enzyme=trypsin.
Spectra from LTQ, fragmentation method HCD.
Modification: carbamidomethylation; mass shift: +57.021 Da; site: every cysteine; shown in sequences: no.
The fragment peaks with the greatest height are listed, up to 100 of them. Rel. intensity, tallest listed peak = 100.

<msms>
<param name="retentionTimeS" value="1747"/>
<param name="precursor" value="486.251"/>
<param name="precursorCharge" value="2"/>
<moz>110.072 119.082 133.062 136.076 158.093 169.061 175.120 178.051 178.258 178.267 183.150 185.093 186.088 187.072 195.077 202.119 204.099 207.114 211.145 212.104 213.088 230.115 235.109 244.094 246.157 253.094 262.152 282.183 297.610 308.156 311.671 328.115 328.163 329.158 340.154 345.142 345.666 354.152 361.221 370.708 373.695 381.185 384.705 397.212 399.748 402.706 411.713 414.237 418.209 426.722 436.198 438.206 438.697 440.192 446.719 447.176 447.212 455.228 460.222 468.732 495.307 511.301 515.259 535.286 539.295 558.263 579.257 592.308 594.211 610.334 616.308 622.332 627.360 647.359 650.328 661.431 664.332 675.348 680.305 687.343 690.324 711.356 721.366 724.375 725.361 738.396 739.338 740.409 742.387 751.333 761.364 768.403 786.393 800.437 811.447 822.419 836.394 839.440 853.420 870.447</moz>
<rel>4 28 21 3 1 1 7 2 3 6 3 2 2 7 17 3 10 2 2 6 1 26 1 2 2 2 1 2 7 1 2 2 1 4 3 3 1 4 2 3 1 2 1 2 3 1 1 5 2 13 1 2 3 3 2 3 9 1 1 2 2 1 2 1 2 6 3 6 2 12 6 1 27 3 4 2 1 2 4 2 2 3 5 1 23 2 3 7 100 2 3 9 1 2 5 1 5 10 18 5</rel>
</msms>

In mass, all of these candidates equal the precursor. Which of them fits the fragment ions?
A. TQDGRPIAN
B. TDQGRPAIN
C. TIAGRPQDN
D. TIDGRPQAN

It is A, TQDGRPIAN. Matches (b and y ions) = 13 for A, 8 for B, 3 for C and 6 for D.

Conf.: 0.99
Labelled peaks: 133.062 [y1+] | 204.099 [y2+] | 414.237 [y4+] | 627.360 [y6+] | 742.387 [y7+] | 870.447 [y8+] | 230.115 [b2+] | 345.142 [b3+] | 558.263 [b5+] | 328.163 [b6++] | 768.403 [b7+] | 384.705 [b7++] | 839.440 [b8+] | 186.088 [y2-H2O+] | 187.072 [y2-NH3+] | 397.212 [y4-NH3+] | 610.334 [y6-NH3+] | 724.375 [y7-H2O+] | 725.361 [y7-NH3+] | 853.420 [y8-NH3+] | 426.722 [y8-H2O++] | 212.104 [b2-H2O+] | 213.088 [b2-NH3+] | 328.115 [b3-NH3+] | 822.419 [b8-NH3+] | 411.713 [b8-NH3++] | 202.119 [a2+] | 740.409 [a7+] | 811.447 [a8+] | 183.150 [int(PI-CO)] | 211.145 [int(PI)] | 244.094 [int(QD)] | 282.183 [int(PIA)] | 329.158 [int(DGR)]